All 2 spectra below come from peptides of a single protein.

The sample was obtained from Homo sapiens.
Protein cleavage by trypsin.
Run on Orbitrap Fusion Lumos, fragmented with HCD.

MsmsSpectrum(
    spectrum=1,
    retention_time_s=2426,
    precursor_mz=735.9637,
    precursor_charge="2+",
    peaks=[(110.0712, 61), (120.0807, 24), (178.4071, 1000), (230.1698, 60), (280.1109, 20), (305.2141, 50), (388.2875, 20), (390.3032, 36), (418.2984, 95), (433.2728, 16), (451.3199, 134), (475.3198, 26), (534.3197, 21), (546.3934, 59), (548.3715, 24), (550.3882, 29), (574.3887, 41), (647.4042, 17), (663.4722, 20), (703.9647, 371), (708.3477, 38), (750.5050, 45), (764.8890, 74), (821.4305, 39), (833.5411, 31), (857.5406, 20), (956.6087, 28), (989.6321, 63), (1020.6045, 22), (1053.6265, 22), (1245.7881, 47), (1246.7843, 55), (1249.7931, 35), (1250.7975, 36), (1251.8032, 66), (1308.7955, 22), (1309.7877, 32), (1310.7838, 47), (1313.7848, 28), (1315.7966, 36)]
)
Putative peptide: [+304.2071]-IGVM[+15.9949]SLVK[+304.2071] 99%
What each peak is: 451.3199 -> y1, 550.3882 -> y2, 663.4722 -> y3, 750.5050 -> y4, 1053.6265 -> y7, 418.2984 -> b1, 475.3198 -> b2, 574.3887 -> b3, 1020.6045 -> b7, 833.5411 -> y5-CH4SO, 989.6321 -> y7-CH4SO, 857.5406 -> b6-CH4SO, 956.6087 -> b7-CH4SO, 390.3032 -> a1, 546.3934 -> a3, 703.9647 -> prec-CH4SO 2+, 305.2141 -> whole tag

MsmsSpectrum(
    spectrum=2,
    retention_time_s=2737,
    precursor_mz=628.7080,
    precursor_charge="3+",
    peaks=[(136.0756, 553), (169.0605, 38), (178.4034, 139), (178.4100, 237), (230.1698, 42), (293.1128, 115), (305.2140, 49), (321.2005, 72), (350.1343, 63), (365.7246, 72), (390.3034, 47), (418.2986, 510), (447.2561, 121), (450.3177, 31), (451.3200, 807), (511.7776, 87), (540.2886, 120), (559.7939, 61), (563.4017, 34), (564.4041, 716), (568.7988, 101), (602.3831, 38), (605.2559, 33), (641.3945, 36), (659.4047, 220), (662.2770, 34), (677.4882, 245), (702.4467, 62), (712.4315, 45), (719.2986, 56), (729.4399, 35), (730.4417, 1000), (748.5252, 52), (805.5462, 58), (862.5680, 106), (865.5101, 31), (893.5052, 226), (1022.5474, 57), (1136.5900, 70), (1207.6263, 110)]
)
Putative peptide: [+304.2071]-LPSGAYEGGALIK[+304.2071] 99%
What each peak is: 451.3200 -> y1, 564.4041 -> y2, 677.4882 -> y3, 748.5252 -> y4, 805.5462 -> y5, 862.5680 -> y6, 418.2986 -> b1, 602.3831 -> b3, 659.4047 -> b4, 730.4417 -> b5, 893.5052 -> b6, 1022.5474 -> b7, 1136.5900 -> b9, 1207.6263 -> b10, 641.3945 -> b4-H2O, 712.4315 -> b5-H2O, 390.3034 -> a1, 702.4467 -> a5, 865.5101 -> a6, 293.1128 -> internal-YE, 350.1343 -> internal-YEG, 605.2559 -> internal-PSGAYE, 136.0756 -> Imm-Y, 305.2140 -> whole tag

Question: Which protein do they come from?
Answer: Chromodomain-helicase-DNA-binding protein 3 (CHD3, Q12873).